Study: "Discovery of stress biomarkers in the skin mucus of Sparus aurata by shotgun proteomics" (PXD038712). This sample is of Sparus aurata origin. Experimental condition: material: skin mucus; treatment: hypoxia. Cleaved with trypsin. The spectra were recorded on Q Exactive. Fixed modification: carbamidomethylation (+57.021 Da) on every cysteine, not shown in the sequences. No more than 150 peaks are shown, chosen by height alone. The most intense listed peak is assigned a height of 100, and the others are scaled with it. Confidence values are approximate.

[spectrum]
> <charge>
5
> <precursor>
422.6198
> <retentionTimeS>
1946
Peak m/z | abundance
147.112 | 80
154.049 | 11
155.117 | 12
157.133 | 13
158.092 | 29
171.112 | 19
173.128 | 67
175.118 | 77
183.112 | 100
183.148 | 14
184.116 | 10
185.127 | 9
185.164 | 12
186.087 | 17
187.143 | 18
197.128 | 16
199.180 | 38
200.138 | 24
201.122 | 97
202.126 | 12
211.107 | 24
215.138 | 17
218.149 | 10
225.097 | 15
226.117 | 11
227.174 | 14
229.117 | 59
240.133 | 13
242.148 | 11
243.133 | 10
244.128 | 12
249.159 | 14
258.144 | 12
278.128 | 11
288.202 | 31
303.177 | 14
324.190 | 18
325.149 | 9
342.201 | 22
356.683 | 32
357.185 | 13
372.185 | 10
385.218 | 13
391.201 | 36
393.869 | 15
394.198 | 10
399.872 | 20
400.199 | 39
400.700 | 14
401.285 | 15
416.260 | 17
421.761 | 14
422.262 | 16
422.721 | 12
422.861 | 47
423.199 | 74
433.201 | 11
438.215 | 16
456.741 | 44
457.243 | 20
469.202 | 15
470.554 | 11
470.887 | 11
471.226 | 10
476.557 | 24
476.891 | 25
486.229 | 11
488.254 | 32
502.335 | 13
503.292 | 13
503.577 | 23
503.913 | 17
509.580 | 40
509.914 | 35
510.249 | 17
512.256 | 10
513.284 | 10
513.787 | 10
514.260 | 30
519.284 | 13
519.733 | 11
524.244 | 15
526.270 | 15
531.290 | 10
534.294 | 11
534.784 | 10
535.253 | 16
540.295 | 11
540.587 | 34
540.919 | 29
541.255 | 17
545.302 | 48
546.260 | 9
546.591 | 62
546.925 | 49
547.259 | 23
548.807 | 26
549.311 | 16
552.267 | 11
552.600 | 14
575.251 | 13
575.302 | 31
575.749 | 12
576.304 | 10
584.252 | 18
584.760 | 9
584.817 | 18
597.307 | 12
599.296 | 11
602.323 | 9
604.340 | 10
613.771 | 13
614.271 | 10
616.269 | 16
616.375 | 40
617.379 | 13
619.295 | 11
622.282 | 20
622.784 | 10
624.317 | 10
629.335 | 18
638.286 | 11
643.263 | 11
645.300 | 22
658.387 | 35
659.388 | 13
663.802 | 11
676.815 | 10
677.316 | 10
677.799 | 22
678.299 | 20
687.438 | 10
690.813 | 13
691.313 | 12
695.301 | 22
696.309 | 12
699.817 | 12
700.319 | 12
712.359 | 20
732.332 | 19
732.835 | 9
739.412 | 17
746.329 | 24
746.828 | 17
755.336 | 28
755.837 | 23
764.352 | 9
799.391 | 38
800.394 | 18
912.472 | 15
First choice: EVILQVDDERRNTEQHK (prob. 0.99)
Modified residues: none | Elemental formula: C87H145N29O32 | Calculated mass: 2108.0610 Da | Explained intensity: 18% | From protein: Myosin-9 (MYH9, A0A671YF00) | Species: Sparus aurata | Order not shown by the fragments: E1-V2, R10-H16
Ion assignments: y_1 at 147.11 | y_8++ at 534.78 | y_9+++ at 399.87 | y_10+++ at 438.22 | y_11+++ at 476.56 | y_12+++ at 509.58 | y_13+++ at 552.27 | b_2 at 229.12 | b_3 at 342.20 | b_8 at 912.47 | y_4-NH3 at 524.24 | y_8-NH3++ at 526.27 | b_2-H2O at 211.11 | b_3-H2O at 324.19 | a_2 at 201.12 | a_2 isotope at 202.13 | y_11+++ isotope at 476.89 | y_12+++ isotope at 509.91 | y_12+++ 2nd isotope at 510.25 | y_13+++ isotope at 552.60